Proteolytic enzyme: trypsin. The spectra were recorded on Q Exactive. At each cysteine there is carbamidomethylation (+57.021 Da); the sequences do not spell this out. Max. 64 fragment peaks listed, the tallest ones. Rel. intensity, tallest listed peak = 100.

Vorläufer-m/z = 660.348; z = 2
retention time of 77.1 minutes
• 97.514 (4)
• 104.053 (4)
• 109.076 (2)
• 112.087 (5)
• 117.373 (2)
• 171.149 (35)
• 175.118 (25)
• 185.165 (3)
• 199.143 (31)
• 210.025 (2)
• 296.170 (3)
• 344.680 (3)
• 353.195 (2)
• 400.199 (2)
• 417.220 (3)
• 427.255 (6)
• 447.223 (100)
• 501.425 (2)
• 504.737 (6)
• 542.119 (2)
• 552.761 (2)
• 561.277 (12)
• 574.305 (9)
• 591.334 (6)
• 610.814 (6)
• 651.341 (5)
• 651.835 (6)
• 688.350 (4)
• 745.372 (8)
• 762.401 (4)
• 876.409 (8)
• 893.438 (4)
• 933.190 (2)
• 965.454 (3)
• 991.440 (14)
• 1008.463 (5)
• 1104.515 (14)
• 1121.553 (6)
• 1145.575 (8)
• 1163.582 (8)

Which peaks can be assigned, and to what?
immonium M = 104.053, immonium R-17 = 112.087, a2 = 171.149, y1 = 175.118, b2 = 199.143, y5-17^2+ = 344.680, y5^2+ = 353.195, internal PYR = 417.220, b4 = 427.255, y7^2+ = 447.223, y8^2+ = 504.737, y9-17^2+ = 552.761, y9^2+ = 561.277, y4-17 = 574.305, y4 = 591.334, y10^2+ = 610.814, prec-18^2+ = 651.341, prec-17^2+ = 651.835, y5-17 = 688.350, y6-17 = 745.372, y6 = 762.401, y7-17 = 876.409, y7 = 893.438, y8-17 = 991.440, y8 = 1008.463, y9-17 = 1104.515, y9 = 1121.553, b10 = 1145.575

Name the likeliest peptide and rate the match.
VVLDMGNPYRR
Confidence: high
Lower-ranked matches: none in contention

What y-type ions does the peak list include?
y1, y4, y5, y6, y7, y8, y9 and y10.

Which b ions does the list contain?
b2, b4 and b10.